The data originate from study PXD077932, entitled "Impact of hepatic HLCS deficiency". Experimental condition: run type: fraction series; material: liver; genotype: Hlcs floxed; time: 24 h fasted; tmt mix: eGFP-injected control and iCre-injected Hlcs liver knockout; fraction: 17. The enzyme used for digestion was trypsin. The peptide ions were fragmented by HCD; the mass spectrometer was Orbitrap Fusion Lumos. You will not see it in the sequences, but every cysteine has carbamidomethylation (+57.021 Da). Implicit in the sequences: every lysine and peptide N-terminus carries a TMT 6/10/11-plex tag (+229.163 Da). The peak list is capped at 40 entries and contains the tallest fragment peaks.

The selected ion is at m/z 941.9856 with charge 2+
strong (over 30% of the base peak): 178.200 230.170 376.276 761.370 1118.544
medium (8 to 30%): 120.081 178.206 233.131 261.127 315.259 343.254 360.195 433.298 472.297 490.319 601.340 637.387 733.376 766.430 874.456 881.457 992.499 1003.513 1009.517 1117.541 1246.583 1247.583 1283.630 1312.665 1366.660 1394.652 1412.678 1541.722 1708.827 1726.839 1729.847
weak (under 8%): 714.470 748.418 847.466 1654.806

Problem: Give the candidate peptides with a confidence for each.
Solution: LEECIQDEFGGK (0.99)

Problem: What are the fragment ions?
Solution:
mz,ion
120.08,Imm-F
230.17,cleaved tag
315.26,a(1)
343.25,b(1)
376.28,y(1)
433.30,y(2)
472.30,b(2)
490.32,y(3)
601.34,b(3)
637.39,y(4)
733.38,a(4)
748.42,y(5)-H2O
761.37,b(4)
766.43,y(5)
874.46,b(5)
881.46,y(6)
1009.52,y(7)
1117.54,b(7)
1246.58,b(8)
1247.58,b(8) 13C
1394.65,y(10)-NH3